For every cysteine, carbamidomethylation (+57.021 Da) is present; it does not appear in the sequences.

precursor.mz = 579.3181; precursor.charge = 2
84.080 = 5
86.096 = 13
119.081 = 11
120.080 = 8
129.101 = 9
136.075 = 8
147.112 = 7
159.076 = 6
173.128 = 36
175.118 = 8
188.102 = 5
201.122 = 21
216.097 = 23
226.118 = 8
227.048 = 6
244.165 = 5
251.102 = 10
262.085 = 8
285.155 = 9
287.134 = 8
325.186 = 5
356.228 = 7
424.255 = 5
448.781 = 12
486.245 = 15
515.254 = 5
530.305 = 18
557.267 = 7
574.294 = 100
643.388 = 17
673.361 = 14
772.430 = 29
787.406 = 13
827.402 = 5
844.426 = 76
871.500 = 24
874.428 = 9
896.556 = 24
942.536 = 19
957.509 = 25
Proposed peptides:
#1 SLIGNVPSNTR (confidence 99%)
Modifications: none; Elemental formula: C48H84N16O17; Error: +1.4 ppm; Backbone bonds with an ion: 6 of 10; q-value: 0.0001; Taxon: Pisum sativum; Observed mass: 1156.622 Da
Interpreted peaks: y1 = 175.118; y5 = 574.294; y6 = 673.361; y7 = 787.406; y8 = 844.426; y9 = 957.509; b2 = 201.122; y5-NH3 = 557.267; y8-NH3 = 827.402; a2 = 173.128; NT-CO internal = 188.102; NT internal = 216.097; IGN internal = 285.155; imm(L/I) = 86.096

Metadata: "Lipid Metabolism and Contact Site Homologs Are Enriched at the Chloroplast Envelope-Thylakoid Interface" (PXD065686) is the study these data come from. Organism of origin: Lathyrus oleraceus. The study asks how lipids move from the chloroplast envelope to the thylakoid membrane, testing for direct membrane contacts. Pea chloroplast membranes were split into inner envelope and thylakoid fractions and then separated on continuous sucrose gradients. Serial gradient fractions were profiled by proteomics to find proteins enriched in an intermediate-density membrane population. The sample: material: chloroplast membrane fraction; extract: sucrose gradient membrane fraction, in-gel tryptic digest. Digested with trypsin. Acquisition was done on Orbitrap Eclipse.